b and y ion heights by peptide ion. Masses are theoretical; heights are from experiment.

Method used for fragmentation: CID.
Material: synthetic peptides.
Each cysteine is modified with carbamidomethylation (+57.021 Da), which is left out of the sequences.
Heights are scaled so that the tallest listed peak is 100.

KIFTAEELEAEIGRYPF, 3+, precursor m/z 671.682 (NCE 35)
263.1390 12 y2
376.7081 2 y6^2+
426.2024 7 y3
476.7480 1 y8^2+
531.2793 1 b9^2+
566.7979 3 b10^2+
582.3035 5 y4
631.3192 6 b11^2+
639.3250 26 y5
687.8612 8 b12^2+
716.3719 2 b13^2+
752.4090 7 y6
794.4225 29 b14^2+
819.4247 1 b7
875.9542 100 b15^2+
881.4516 3 y7
952.4887 1 y8
1061.5514 2 b9
1132.5885 1 b10
1261.6311 3 b11

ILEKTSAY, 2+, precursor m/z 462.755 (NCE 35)
182.0812 15 y1
227.1754 32 b2
253.1183 2 y2
293.1840 1 b5^2+
356.2180 3 b3
372.2185 5 b7^2+
406.2134 3 y7^2+
441.1980 2 y4
569.2930 8 y5
672.3926 2 b6
698.3356 100 y6
743.4298 24 b7
811.4196 9 y7

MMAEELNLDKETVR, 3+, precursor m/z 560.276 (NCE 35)
263.0883 13 b2
334.1254 4 b3
487.7669 3 y8^2+
504.2776 1 y4
544.3090 13 y9^2+
608.8303 9 y10^2+
673.3515 13 y11^2+
708.8701 100 y12^2+
774.3903 64 y13^2+

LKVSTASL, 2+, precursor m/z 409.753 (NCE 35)
132.1019 16 y1
219.1339 35 y2
242.1863 66 b2
290.1711 7 y3
341.2547 12 b3
344.2054 8 b7^2+
353.2107 5 y7^2+
391.2187 63 y4
428.2867 23 b4
478.2508 14 y5
529.3344 10 b5
577.3192 100 y6
600.3715 36 b6
687.4036 50 b7
705.4141 13 y7